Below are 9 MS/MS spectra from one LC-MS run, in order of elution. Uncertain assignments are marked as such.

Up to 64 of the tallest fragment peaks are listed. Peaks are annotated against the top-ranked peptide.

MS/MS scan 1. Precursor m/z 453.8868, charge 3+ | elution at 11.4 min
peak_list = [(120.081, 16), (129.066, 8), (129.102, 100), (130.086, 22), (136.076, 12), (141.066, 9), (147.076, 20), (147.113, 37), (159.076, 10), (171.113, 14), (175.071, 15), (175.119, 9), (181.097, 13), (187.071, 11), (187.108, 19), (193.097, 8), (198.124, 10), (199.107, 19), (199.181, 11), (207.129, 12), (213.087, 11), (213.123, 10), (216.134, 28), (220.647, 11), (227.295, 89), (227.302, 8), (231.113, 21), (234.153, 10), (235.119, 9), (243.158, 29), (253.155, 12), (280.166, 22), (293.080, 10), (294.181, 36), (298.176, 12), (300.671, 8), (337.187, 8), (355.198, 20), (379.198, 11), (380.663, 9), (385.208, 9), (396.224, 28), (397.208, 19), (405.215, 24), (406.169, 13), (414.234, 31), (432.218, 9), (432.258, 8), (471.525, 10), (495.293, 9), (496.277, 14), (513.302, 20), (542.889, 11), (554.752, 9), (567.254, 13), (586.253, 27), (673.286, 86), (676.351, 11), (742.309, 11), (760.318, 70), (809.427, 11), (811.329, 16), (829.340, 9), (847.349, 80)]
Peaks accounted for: 147.113 is y1 | 294.181 is y2 | 586.253 is y4 | 673.286 is y5 | 760.318 is y6 | 380.663 is y6^2 | 847.349 is y7 | 216.134 is b2 | 414.234 is b4 | 513.302 is b5 | 300.671 is b6^2 | 129.102 is y1-18 | 130.086 is y1-17 | 405.215 is y3-18 | 742.309 is y6-18 | 829.340 is y7-18 | 198.124 is b2-18 | 199.107 is b2-17 | 396.224 is b4-18 | 397.208 is b4-17 | 495.293 is b5-18 | 496.277 is b5-17 | 147.076 is int SS-28 | 175.071 is int SS | 187.108 is int VS | 280.166 is int PTV-18 | 293.080 is int M[+31.9898]E | 298.176 is int PTV | 385.208 is int PTVS | 120.081 is immonium F
Peptide matches:
  SKPTVSSSM[+31.9898]EFK 90%
Protein match: Apolipoprotein B-100 (APOB, P04114)
Measured neutral mass: 1358.639 Da

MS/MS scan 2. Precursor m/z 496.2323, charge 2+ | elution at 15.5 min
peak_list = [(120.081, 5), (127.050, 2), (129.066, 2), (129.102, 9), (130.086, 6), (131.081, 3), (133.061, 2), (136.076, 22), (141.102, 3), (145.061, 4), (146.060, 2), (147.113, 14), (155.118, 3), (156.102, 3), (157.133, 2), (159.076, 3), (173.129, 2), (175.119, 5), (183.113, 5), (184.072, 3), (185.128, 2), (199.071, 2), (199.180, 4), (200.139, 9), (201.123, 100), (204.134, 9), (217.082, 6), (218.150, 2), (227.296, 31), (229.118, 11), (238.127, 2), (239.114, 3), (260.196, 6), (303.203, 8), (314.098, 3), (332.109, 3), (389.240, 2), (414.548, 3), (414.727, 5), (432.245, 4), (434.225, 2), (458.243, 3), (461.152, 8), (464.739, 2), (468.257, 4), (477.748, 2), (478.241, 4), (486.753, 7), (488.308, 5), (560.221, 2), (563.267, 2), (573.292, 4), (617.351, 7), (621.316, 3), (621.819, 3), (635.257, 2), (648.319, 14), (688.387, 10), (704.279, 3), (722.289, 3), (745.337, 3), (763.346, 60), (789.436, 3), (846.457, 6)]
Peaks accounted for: 147.113 is y1 | 204.134 is y2 | 303.203 is y3 | 432.245 is y4 | 648.319 is y6 | 763.346 is y7 | 229.118 is b2 | 560.221 is b5 | 129.102 is y1-18 | 130.086 is y1-17 | 745.337 is y7-18 | 201.123 is a2 | 199.071 is int SE-18 | 217.082 is int SE | 314.098 is int DSE-18 | 332.109 is int DSE | 461.152 is int DSEE
Peptide matches:
  N[+0.9840]IDSEEVGK 98%
Protein match: Collagen alpha-3(VI) chain (COL6A3, P12111)
Measured neutral mass: 990.450 Da

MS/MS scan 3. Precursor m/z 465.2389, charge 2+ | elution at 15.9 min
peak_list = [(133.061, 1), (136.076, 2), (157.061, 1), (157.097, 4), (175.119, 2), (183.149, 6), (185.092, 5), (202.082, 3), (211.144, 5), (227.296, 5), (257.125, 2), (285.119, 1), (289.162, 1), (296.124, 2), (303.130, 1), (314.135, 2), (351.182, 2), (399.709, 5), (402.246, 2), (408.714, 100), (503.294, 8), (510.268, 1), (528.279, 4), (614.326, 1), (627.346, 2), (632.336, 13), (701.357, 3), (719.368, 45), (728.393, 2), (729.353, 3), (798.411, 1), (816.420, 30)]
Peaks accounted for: 257.125 is y2 | 528.279 is y5 | 627.346 is y6 | 728.393 is y7 | 202.082 is b2 | 303.130 is b3 | 510.268 is y5-18 | 285.119 is b3-18
Peptide matches:
  SNTVASLHT 80%
Measured neutral mass: 928.463 Da

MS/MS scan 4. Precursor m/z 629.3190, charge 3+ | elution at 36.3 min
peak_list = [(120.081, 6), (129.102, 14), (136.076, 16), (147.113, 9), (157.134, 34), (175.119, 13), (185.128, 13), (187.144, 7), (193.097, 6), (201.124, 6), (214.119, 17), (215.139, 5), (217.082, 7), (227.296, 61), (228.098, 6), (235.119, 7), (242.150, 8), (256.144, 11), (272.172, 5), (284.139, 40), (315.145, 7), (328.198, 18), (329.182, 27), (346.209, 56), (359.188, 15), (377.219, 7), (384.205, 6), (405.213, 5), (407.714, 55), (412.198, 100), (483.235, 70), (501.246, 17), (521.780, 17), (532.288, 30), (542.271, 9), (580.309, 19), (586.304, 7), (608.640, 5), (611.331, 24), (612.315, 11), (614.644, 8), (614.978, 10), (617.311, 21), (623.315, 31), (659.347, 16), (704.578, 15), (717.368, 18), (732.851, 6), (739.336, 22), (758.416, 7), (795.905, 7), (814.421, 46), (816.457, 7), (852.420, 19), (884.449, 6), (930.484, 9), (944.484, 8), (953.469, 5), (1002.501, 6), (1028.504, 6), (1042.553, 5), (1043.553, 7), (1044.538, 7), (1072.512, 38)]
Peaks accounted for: 175.119 is y1 | 580.309 is y4 | 717.368 is y5 | 359.188 is y5^2 | 814.421 is y6 | 407.714 is y6^2 | 1002.501 is y8 | 586.304 is y15^3 | 884.449 is b8 | 953.469 is b9-18 | 623.315 is prec-18^3 | 136.076 is immonium Y
Peptide matches:
  EQ[+0.9840]GLRDIASTPHELYR 70%
Measured neutral mass: 1884.935 Da

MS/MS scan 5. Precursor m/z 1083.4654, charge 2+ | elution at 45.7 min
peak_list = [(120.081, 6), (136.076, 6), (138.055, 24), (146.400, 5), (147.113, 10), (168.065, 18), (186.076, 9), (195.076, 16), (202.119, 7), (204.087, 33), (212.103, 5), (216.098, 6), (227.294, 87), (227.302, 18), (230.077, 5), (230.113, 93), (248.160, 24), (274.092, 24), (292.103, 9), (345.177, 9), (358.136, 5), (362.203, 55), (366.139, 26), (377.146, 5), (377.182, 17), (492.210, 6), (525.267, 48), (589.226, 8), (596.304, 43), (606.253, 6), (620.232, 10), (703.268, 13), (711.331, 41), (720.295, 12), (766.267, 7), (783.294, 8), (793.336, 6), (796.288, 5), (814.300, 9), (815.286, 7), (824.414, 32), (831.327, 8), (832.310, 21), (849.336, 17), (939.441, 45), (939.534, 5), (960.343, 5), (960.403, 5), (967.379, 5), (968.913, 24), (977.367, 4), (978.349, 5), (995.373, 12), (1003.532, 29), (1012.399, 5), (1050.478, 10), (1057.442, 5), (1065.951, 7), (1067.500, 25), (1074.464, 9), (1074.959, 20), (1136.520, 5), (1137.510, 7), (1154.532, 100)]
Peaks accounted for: 147.113 is y1 | 248.160 is y2 | 362.203 is y3 | 525.267 is y4 | 596.304 is y5 | 711.331 is y6 | 824.414 is y7 | 939.441 is y8 | 1067.500 is y9 | 1154.532 is y10 | 968.913 is y16^2 | 230.113 is b2 | 377.182 is b3 | 492.210 is b4 | 606.253 is b5 | 720.295 is b6 | 849.336 is b7 | 1012.399 is b8 | 345.177 is y3-17 | 1050.478 is y9-17 | 1136.520 is y10-18 | 1137.510 is y10-17 | 960.403 is y16-17^2 | 212.103 is b2-18 | 589.226 is b5-17 | 703.268 is b6-17 | 831.327 is b7-18 | 832.310 is b7-17 | 995.373 is b8-17 | 202.119 is a2 | 1074.464 is prec-18^2 | 1074.959 is prec-17^2 | 216.098 is int SQ | 230.077 is int N[+0.9840]N | 358.136 is int NNE | 377.146 is int FN[+0.9840]N | 120.081 is immonium F | 136.076 is immonium Y
Peptide matches:
  TQFN[+0.9840]NNEYSQDLDAYNTK 90%
  TQFNN[+0.9840]NEYSQDLDAYNTK 5%
The doubt is over which residue is modified.
Protein match: Apolipoprotein B-100 (APOB, P04114)
Measured neutral mass: 2164.916 Da

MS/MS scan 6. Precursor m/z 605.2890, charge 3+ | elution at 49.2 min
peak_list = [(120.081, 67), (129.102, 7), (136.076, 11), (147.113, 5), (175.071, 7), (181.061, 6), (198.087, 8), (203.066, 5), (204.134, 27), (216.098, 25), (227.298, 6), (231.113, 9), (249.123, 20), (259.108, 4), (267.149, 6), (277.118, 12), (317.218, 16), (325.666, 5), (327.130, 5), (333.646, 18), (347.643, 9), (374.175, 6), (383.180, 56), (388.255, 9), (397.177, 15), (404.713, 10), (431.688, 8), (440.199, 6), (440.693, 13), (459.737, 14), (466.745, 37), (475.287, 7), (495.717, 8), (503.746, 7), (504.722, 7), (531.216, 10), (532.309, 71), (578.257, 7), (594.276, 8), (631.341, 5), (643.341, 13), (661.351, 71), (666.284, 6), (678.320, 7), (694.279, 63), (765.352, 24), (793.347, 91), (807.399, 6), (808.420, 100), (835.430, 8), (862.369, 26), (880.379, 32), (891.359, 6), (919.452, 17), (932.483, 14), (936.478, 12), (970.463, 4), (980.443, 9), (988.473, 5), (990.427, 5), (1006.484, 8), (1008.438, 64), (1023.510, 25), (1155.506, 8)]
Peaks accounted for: nothing assigned
Peptide matches: unassigned
Measured neutral mass: 1812.845 Da

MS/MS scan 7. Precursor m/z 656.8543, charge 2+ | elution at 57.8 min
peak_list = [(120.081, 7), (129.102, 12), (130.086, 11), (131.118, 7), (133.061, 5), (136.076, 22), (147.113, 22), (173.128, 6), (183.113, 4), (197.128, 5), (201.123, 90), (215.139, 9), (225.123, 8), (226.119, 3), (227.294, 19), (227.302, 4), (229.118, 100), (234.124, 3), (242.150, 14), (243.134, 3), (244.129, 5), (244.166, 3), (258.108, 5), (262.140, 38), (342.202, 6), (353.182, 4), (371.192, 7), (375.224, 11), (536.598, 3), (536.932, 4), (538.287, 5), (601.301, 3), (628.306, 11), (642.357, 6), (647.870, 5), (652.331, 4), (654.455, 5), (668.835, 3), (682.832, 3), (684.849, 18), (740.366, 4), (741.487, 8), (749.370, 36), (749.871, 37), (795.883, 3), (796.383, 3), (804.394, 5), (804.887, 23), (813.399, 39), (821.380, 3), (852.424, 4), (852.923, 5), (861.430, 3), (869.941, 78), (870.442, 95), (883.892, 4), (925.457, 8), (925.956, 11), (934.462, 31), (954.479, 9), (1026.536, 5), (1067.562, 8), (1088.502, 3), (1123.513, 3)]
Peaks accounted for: nothing assigned
Peptide matches: no reliable match
Measured neutral mass: 1311.694 Da

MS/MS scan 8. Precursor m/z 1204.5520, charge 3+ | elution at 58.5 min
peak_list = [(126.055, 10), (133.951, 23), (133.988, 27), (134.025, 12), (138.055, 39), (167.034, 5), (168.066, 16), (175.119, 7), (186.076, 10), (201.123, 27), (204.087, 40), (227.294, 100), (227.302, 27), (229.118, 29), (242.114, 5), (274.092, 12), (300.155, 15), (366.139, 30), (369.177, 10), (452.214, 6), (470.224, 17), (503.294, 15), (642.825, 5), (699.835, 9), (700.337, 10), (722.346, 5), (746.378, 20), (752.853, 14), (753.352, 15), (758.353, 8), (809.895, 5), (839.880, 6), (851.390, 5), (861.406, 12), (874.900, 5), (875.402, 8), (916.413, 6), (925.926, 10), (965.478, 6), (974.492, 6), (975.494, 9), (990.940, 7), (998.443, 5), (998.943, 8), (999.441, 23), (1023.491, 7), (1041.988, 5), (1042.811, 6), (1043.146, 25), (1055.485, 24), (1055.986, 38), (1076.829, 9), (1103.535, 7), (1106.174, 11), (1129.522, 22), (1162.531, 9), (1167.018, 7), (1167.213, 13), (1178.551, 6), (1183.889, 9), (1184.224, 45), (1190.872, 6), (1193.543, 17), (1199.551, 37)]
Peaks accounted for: 175.119 is y1 | 503.294 is y4 | 746.378 is y6 | 861.406 is y7 | 974.492 is y8 | 1103.535 is y9 | 229.118 is b2 | 300.155 is b3 | 722.346 is b7 | 851.390 is b8 | 699.835 is b12^2 | 998.443 is b17^2 | 369.177 is b4-18 | 470.224 is b5-18 | 916.413 is b16-17^2 | 201.123 is a2 | 700.337 is b12^2+i | 998.943 is b17^2+i
Peptide matches:
  DIASTPHELYRN[+0.9840]DYATM[+15.9949]LPDSTEIDQDTINR 40%
Measured neutral mass: 3610.634 Da

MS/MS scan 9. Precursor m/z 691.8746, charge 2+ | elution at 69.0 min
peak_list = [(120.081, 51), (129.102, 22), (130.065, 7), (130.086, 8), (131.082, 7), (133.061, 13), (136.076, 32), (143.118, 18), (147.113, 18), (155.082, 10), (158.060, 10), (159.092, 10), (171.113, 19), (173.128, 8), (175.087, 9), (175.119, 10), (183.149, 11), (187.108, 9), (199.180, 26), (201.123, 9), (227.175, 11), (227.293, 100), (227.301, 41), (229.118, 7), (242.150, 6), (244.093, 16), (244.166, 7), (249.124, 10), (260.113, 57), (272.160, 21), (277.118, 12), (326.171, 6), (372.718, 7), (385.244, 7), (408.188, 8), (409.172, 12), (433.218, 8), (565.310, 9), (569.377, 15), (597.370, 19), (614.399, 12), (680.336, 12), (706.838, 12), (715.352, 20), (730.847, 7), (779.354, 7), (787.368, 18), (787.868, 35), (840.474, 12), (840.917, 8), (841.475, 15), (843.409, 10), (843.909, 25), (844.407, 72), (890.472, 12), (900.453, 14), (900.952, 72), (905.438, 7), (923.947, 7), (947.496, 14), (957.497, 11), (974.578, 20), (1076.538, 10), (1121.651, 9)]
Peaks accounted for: 133.061 is y1 | 409.172 is y3 | 171.113 is b2 | 974.578 is b9 | 1121.651 is b10 | 244.093 is y2-18 | 143.118 is a2 | 120.081 is immonium F
Peptide matches:
  GLLQNVHLVFEN 35%
Measured neutral mass: 1381.735 Da

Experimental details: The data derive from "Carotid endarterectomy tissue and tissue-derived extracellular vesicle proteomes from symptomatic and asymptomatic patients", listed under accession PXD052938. Species of origin: Homo sapiens. Carotid endarterectomy specimens from symptomatic and asymptomatic patients were dissected into the maximally diseased plaque zone and adjacent marginal zones. Extracellular vesicles were isolated from each region and profiled by label-free proteomics alongside a subset of intact tissues. The aim is to see how the plaque vesicle proteome differs by symptom status and tissue region. Tissue was pulverised and extracted in RIPA buffer. EVs were isolated by collagenase digestion, size exclusion chromatography and density gradient ultracentrifugation. Digestion used the PreOmics iST kit (Lys-C/trypsin). Label-free LC-MS/MS was run on an Orbitrap Exploris 480. Proteolysis: trypsin. The measurements used Orbitrap Exploris 480 as the mass spectrometer and HCD for fragmentation.